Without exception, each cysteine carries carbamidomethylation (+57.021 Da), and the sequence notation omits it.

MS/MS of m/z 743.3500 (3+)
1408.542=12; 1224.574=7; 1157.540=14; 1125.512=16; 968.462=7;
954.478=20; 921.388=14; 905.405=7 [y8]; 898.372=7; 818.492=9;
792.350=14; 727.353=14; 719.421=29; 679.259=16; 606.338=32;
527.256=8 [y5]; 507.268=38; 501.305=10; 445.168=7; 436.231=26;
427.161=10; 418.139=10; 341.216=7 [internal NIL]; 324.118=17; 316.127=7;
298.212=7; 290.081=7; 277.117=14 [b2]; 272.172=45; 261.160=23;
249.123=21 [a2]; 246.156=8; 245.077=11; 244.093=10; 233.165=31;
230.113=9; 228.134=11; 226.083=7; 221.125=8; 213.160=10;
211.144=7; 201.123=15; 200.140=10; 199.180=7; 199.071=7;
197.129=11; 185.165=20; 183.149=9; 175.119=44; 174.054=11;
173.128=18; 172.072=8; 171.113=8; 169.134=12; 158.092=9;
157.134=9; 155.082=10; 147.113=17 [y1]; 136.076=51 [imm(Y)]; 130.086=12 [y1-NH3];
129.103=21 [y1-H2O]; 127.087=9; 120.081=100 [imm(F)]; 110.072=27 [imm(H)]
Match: FEENILVDEAYTNYGHADK
ID confidence: 50%
Measured neutral mass: 2227.028 Da

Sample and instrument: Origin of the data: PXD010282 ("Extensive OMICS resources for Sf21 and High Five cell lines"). The study covers Spodoptera frugiperda and Trichoplusia ni. Sample conditions: strain: Sf21; material: cells; extract: tryptic peptides, high pH reversed-phase prefractionated; method: MaxQuant Andromeda peak list, HCD FTMS. Protein digestion was performed with trypsin. Multiply charged fragments may be listed at their singly charged m/z, since the data were charge-deconvoluted.